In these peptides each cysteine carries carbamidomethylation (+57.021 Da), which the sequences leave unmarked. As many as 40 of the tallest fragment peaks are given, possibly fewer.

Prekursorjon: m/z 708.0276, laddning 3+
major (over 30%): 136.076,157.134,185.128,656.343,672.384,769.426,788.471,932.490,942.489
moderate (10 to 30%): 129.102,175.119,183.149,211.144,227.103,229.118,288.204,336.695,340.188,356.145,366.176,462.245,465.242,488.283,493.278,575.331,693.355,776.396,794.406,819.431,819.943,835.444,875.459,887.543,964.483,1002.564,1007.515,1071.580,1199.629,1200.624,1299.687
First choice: EIIHYLYPEEYPLWTR - 0.99
Modifications: none
Chemical formula: C103H144N22O27
Precursor error: +1.8 ppm
Explained intensity: 41%
Bond coverage: 10 of 15
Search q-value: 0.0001
Observed mass: 2121.061 Da
Stretches of unproven order: E1-H4, P8-E9, W14-T15
Labelled peaks: 136.076 imm. Y, 175.119 y1, 336.695 y5 2+, 356.145 internal PEE, 462.245 y3, 493.278 b4, 575.331 y4, 656.343 b5, 672.384 y5, 769.426 b6, 835.444 y6, 932.490 b7, 964.483 y7
Further peaks fit a co-eluting peptide: VEHVVETVNLDVGGMGIILK (3+, m/z 708.06): 229.118 b2, 366.176 b3, 693.355 b6, 788.471 y8, 794.406 b7, 887.543 y9, 1002.564 y10, 1007.515 b9

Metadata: Experimental condition: organism: Metallosphaera javensis; material: whole cells; treatment: none (host monoculture). Protease used: trypsin. Fragmentation by HCD; spectra measured on Orbitrap Exploris 480.